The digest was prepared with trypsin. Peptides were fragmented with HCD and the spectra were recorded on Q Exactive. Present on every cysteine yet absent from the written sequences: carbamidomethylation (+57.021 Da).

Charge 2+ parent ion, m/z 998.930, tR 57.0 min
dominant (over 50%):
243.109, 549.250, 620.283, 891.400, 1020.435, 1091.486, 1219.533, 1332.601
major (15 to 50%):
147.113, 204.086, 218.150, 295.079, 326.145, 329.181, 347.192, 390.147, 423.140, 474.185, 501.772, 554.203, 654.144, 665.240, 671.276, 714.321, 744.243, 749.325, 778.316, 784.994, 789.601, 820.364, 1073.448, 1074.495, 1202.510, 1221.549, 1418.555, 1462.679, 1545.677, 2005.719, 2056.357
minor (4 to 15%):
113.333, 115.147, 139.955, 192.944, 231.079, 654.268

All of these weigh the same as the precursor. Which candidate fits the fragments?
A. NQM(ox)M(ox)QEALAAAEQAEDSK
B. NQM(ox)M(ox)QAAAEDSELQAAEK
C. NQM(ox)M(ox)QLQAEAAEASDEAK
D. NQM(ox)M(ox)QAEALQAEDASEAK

Pick C, NQM(ox)M(ox)QLQAEAAEASDEAK. The counts of b and y ions that match are 6 for A, 6 for B, 16 for C and 10 for D.

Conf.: confident, 99%
Fragment ions: 147.113 -> y1, 218.150 -> y2, 243.109 -> b2, 295.079 -> int M(ox)M(ox), 326.145 -> b3-CH4SO, 329.181 -> y3-H2O, 347.192 -> y3, 390.147 -> b3, 549.250 -> y5, 620.283 -> y6, 665.240 -> b5, 714.321 -> b6-CH4SO, 749.325 -> y7, 778.316 -> b6, 820.364 -> y8, 891.400 -> y9, 1020.435 -> y10, 1091.486 -> y11, 1202.510 -> y12-NH3, 1219.533 -> y12, 1332.601 -> y13